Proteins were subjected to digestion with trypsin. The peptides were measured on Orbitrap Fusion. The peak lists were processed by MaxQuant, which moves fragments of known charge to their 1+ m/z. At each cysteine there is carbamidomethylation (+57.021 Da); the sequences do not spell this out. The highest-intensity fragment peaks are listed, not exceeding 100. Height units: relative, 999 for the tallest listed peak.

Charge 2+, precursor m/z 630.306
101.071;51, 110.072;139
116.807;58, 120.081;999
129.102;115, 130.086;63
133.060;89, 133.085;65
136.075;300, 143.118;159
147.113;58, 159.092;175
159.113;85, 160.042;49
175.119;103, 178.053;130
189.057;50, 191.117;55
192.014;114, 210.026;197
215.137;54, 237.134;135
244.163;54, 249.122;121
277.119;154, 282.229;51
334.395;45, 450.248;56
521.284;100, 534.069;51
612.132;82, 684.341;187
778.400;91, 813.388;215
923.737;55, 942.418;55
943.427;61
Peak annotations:
ion	m/z
y1	175.12
y4	450.25
y5	521.28
y6	684.34
y7	813.39
y8	942.42
a2	143.12
FE-CO internal	249.12
FE internal	277.12
imm(F)	120.08
imm(Y)	136.08
y8+i	943.43
Best hit: GLFEEYAAFGR, probability 99%
Modifications: none; Calculated monoisotopic mass: 1258.5982 Da; Observed mass: 1258.597 Da